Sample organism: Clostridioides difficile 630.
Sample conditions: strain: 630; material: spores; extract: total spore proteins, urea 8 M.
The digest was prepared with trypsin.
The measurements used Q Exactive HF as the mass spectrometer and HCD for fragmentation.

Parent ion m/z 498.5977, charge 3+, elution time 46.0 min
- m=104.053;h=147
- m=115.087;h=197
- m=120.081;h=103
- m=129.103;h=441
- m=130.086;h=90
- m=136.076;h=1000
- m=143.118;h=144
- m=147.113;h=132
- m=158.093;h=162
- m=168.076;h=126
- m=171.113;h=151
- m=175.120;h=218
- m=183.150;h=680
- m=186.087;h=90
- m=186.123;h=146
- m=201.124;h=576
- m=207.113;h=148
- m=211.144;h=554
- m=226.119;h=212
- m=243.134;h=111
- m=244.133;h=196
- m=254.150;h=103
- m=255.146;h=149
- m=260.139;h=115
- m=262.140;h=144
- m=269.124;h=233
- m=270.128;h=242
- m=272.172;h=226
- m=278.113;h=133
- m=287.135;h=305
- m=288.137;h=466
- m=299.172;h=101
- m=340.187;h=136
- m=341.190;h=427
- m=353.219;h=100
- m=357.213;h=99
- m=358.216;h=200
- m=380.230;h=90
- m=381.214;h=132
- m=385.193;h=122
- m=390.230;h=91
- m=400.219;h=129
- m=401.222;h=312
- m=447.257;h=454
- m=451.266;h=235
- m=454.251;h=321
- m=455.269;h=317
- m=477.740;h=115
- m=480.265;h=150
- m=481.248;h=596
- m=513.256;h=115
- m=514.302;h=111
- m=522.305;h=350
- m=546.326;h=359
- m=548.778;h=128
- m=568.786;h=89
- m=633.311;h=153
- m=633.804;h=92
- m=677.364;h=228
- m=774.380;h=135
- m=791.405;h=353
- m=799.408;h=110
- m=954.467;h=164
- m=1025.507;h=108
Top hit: QGIVAAYNMVGKDK (prob. 0.99)
Modifications: none
Formula: C65H108N18O20S
Calculated monoisotopic mass: 1492.7708 Da
Intensity explained: 45%
Cleavages seen: 12 of 13
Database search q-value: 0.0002
Protein match: Oxidoreductase, NAD/FAD binding subunit (CD630_01760, Q18CR6)
Protein positions: 289-302
Organism: Clostridioides difficile
Neutral mass: 1492.771 Da
Order not fixed by the main ion series: Q1-G2
Interpreted peaks: {"imm. M": 104.053, "y1-H2O+": 129.103, "y1-NH3+": 130.086, "imm. Y": 136.076, "y1+": 147.113, "a2+": 158.093, "b2-H2O+": 168.076, "b2+": 186.087, "y2-H2O+": 244.133, "y2+": 262.140, "int. MVG": 288.137, "b3+": 299.172, "b4-H2O+": 380.230, "b4-NH3+": 381.214, "y3+": 390.230, "int. VGKD": 400.219, "y4+": 447.257, "b5-H2O+": 451.266, "y8++": 477.740, "y9++": 513.256, "b6-H2O+": 522.305, "y5+": 546.326, "y10++": 548.778, "y6+": 677.364, "y7-NH3+": 774.380, "y7+": 791.405, "b8-H2O+": 799.408, "y8+": 954.467, "y9+": 1025.507}